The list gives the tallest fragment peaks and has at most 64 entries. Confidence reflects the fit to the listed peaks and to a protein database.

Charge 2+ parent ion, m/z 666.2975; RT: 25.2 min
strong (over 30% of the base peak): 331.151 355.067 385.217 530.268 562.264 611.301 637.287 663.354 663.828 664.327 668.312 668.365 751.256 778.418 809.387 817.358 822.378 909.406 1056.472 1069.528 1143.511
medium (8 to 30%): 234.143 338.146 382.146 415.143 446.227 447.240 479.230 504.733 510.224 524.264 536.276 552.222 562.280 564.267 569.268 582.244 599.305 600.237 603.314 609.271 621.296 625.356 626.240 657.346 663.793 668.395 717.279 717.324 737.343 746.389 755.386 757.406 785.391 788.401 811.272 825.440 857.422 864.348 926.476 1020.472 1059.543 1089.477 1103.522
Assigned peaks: 909.41 (y8); 822.38 (y7); 1143.51 (y10); 1056.47 (y9); 621.30 (y5); 717.32 (y6-H2O); 510.22 (b5); 447.24 (y3)
Candidate sequences:
- STSFSSNSSWNK (0.99)
Modified residues: none
Elemental formula: C56H82N16O22
Monoisotopic mass: 1330.5790 Da
Cleavages seen: 6 of 11

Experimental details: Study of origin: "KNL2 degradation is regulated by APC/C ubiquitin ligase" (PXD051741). Source species: Arabidopsis thaliana. Sample details: extract: IgG bead affinity purification, in-gel tryptic digest. Proteins were subjected to digestion with trypsin. These spectra were measured on maXis.